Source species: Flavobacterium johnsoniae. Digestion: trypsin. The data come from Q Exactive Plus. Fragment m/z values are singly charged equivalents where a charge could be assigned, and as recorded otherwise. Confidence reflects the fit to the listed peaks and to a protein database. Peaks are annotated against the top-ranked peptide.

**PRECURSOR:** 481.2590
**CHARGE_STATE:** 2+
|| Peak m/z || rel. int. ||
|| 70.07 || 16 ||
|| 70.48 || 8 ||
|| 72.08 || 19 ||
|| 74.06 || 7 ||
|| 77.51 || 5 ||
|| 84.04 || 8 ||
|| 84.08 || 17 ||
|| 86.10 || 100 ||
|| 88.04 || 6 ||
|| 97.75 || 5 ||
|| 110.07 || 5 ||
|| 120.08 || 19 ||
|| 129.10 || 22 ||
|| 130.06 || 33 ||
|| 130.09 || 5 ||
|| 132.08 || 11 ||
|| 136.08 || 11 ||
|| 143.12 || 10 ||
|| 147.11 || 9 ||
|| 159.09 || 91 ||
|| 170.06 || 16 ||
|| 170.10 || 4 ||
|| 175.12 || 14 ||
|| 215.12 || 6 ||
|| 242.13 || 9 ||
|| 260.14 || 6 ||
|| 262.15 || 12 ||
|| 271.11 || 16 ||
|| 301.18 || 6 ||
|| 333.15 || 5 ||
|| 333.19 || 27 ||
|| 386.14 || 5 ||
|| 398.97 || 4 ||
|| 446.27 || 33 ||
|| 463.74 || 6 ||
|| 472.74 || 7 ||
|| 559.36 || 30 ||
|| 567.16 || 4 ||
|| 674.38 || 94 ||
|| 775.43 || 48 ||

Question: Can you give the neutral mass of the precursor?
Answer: 960.503 Da, obtained as 2 × (m/z − 1.00728).

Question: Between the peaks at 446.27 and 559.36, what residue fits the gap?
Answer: A gap of 113.09 fits leucine or isoleucine (L/I), residue mass 113.08.

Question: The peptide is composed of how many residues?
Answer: Residues: 8.

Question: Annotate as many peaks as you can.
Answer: 86.10 is imm L/I; 674.38 is y6; 159.09 is imm W; 775.43 is y7; 446.27 is y4; 559.36 is y5; 333.19 is y3; 175.12 is y1; 262.15 is y2; 74.06 is imm T; 472.74 is precursor-NH3(2+); 260.14 is a2; 88.04 is imm D

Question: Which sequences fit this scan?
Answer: WTDILASR [0.90]; or WTDILSAR [0.10]